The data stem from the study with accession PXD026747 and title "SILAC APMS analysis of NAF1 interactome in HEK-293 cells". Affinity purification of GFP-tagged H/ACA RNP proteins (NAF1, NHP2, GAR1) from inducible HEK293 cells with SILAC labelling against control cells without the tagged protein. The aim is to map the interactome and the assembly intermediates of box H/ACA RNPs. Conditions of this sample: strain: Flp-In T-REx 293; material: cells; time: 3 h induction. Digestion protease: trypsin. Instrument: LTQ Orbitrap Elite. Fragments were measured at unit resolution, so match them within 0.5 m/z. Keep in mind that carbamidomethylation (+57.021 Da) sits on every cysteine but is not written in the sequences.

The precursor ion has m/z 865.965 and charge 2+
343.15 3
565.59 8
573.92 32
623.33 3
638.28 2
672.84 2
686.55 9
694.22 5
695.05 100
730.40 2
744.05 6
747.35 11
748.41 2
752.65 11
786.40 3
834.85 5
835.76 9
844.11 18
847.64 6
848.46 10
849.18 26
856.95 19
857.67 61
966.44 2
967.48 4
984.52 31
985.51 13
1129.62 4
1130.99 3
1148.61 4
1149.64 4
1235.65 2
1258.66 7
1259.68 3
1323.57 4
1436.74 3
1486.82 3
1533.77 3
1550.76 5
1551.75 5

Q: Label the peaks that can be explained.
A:
623.33,y(5)
786.40,y(6)
984.52,y(8)
573.92,y(9) 2+
638.28,y(10) 2+
695.05,y(11) 2+
752.65,y(12) 2+
343.15,b(3)
747.35,b(6)
1323.57,b(11)
1436.74,b(12)
1550.76,b(13)
966.44,y(8)-H2O
967.48,y(8)-NH3
1129.62,y(9)-NH3
1258.66,y(10)-NH3
1486.82,y(12)-NH3
730.40,b(6)-NH3
1533.77,b(13)-NH3
856.95,parent-H2O 2+
748.41,b(6) isotope
985.51,y(8) isotope
1259.68,y(10)-NH3 isotope
1551.75,b(13) isotope

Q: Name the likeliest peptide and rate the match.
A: NLDIER(+6.02)PTYTNLNR(+6.02) (high, 99%)

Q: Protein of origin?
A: Tubulin alpha-1A chain (TUBA1A, Q71U36), residues 216 to 229; number of other genes with the same peptide: 7.